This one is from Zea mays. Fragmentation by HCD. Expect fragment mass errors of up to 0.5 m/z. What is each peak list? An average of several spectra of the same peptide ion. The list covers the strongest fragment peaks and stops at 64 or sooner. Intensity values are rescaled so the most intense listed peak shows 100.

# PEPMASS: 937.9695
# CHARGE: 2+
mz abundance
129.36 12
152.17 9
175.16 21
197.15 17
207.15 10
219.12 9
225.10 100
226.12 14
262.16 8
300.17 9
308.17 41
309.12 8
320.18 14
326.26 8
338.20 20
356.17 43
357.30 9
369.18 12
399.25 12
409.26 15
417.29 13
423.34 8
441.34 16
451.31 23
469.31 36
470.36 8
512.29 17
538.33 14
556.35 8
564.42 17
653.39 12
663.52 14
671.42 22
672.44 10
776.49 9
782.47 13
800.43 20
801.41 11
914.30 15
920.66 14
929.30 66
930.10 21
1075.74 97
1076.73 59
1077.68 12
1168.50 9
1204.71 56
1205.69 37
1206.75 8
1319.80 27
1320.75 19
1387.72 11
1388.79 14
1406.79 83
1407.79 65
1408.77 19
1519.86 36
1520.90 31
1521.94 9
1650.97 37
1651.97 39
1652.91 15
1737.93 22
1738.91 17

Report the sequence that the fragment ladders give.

Neutral precursor mass: 1873.924 Da, from m/z 937.9695 at charge 2+.

y series, C-terminal end first, starting from the mass of water plus a proton (19.018):
y1 175.16: +156.14 = R
y? 564.42: +389.26 = a gap that this step does not resolve
y? 663.52: +99.10 = V
y? 776.49: +112.97 = L/I
y? 1075.74: +299.25 = possibly L/I + W (order not shown)
y? 1204.71: +128.97 = E
y? 1319.80: +115.09 = D
y? 1406.79: +86.99 = S
y? 1519.86: +113.07 = L/I
y? 1650.97: +131.11 = M
y? 1737.93: +86.96 = S
Whole peptide (MH+) minus the last y ion: 137.00 = H

b ions: N-terminus first, starting mass one proton (1.007):
b2 225.10: +224.09 = possibly H + S (order not shown)
b3 356.17: +131.07 = M
b4 469.31: +113.14 = L/I
b5 556.35: +87.04 = S
b6 671.42: +115.07 = D
b7 800.43: +129.01 = E

These singly charged ions give only part of the sequence: HSMLSDE(299.25 Da)LV(389.26 Da)R. Leu and Ile weigh the same, so both are written L.

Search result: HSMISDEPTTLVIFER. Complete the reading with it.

PTT accounts for the 299.25 gap (calc. 299.148).
IFE accounts for the 389.26 gap (calc. 389.195).
The whole peptide comes to 1873.924 Da, against 1873.924 measured.

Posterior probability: 99%
Assignments: 175.16 -> y1; 564.42 -> y4; 663.52 -> y5; 776.49 -> y6; 1075.74 -> y9; 1204.71 -> y10; 1319.80 -> y11; 1406.79 -> y12; 1519.86 -> y13; 1650.97 -> y14; 1737.93 -> y15; 225.10 -> b2; 356.17 -> b3; 469.31 -> b4; 556.35 -> b5; 671.42 -> b6; 800.43 -> b7; 1388.79 -> y12-H2O; 207.15 -> b2-H2O; 338.20 -> b3-H2O; 538.33 -> b5-H2O; 653.39 -> b6-H2O; 782.47 -> b7-H2O; 197.15 -> a2; 441.34 -> a4; 451.31 -> y3 or b4-H2O; 929.30 -> precursor-H2O²⁺; 357.30 -> b3 M+1; 470.36 -> b4 M+1; 672.44 -> b6 M+1; 801.41 -> b7 M+1; 1076.73 -> y9 M+1; 1205.69 -> y10 M+1; 1320.75 -> y11 M+1; 1407.79 -> y12 M+1; 1520.90 -> y13 M+1; 1651.97 -> y14 M+1; 1738.91 -> y15 M+1